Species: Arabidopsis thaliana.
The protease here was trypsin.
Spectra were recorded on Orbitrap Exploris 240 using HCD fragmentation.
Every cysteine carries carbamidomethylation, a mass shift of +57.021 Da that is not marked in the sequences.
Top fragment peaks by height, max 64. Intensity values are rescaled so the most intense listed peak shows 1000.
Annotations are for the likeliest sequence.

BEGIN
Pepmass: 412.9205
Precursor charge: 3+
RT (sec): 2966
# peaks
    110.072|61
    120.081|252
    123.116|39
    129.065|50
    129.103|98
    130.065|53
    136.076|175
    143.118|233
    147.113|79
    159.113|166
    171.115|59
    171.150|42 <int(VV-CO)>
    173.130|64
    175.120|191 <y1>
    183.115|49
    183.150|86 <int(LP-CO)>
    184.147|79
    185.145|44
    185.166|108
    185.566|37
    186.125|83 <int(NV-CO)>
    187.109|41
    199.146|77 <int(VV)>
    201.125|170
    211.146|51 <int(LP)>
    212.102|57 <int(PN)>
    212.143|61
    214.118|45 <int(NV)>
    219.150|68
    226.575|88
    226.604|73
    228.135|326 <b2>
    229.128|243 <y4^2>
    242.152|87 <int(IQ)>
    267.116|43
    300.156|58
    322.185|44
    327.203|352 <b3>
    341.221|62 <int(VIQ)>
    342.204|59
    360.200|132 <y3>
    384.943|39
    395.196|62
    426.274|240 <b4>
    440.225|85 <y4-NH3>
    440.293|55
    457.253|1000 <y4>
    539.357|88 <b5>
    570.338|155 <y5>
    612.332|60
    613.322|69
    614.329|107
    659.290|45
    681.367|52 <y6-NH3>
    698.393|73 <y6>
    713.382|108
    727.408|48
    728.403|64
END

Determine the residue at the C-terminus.
That is arginine (R).

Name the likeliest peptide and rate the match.
LNVVIQLPNAR
Confidence in the match: 99%

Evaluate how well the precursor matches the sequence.
The theoretical value, m/z 412.9189, yields a relative error of +3.8 ppm.

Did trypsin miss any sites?
No missed cleavages.

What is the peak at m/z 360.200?
The ion at m/z 360.200 is y3, corresponding to the last 3 residues (NAR), charge 1+.